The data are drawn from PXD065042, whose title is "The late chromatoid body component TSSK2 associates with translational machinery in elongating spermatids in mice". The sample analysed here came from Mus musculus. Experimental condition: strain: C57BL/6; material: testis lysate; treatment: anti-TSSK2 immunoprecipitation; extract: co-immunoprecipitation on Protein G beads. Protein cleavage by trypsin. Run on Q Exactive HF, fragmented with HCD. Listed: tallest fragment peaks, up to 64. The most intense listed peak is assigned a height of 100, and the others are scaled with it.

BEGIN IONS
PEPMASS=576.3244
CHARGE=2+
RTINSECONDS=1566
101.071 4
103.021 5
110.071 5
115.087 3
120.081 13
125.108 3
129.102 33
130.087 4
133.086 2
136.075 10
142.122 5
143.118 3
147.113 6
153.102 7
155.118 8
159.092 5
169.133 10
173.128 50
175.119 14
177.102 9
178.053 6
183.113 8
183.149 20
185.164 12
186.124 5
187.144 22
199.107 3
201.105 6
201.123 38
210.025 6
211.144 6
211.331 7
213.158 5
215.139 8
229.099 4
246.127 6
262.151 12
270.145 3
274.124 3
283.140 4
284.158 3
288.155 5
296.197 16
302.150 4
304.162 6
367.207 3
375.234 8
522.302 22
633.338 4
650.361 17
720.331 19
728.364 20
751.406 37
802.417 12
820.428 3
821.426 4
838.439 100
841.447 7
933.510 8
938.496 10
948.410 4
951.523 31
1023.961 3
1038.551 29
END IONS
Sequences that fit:
1) LSISTQFLSR - firm
Modifications: none
Matched intensity: 56%
Bond coverage: 9 of 9
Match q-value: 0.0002
Protein's organism: Mus musculus
Stretches of unproven order: none
Peak annotations: 838.439 (y(7)), 173.128 (a(2)), 201.123 (b(2)), 751.406 (y(6)), 951.523 (y(8)), 1038.551 (y(9)), 522.302 (y(4)), 650.361 (y(5)), 296.197 (b(3)-H2O), 175.119 (y(1)), 120.081 (imm. F), 262.151 (y(2)), 375.234 (y(3)), 183.113 (b(2)-H2O), 933.510 (y(8)-H2O), 288.155 (internal SIS), 101.071 (imm. Q), 633.338 (y(5)-NH3), 367.207 (y(6)-H2O^2), 270.145 (internal SIS-H2O), 820.428 (y(7)-H2O)